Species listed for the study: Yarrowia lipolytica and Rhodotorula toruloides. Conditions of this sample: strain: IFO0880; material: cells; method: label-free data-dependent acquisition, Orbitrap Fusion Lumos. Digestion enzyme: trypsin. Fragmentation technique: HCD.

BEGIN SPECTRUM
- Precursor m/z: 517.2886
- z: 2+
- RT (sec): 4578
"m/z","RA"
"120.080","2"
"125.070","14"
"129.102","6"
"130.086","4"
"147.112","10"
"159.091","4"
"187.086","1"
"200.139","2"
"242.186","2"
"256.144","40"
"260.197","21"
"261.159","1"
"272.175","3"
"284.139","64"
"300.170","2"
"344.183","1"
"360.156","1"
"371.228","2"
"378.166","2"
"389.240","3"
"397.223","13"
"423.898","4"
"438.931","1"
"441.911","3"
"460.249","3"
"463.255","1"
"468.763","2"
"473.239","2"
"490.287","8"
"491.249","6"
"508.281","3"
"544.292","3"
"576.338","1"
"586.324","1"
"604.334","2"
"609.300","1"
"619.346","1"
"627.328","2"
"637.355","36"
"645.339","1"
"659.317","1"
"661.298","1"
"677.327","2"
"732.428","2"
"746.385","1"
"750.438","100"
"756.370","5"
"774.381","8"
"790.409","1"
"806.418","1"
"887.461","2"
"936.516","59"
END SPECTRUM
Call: PWIFTELK [99%]
PTMs: none
Calculated monoisotopic mass: 1032.5644 Da
Precursor mass error: -1.7 ppm
Matched intensity: 91%
Bonds covered: 7 of 7
Observed mass: 1032.563 Da
Residues whose order the peaks leave open: none
Labelled peaks: 120.080 immonium F; 129.102 y1-H2O; 130.086 y1-NH3; 147.112 y1; 159.091 immonium W; 242.186 y2-H2O; 256.144 a2; 260.197 y2; 261.159 internal IF; 272.175 internal WI-CO; 284.139 b2; 300.170 internal WI; 344.183 internal TEL; 360.156 internal FTE-H2O; 371.228 y3-H2O; 378.166 internal FTE; 389.240 y3; 397.223 b3; 460.249 y7-NH3++; 468.763 y7++; 490.287 y4; 491.249 internal IFTE; 508.281 prec-H2O++; 544.292 b4; 619.346 y5-H2O; 627.328 b5-H2O; 637.355 y5; 645.339 b5; 732.428 y6-H2O; 746.385 a6; 750.438 y6; 756.370 b6-H2O; 774.381 b6; 887.461 b7; 936.516 y7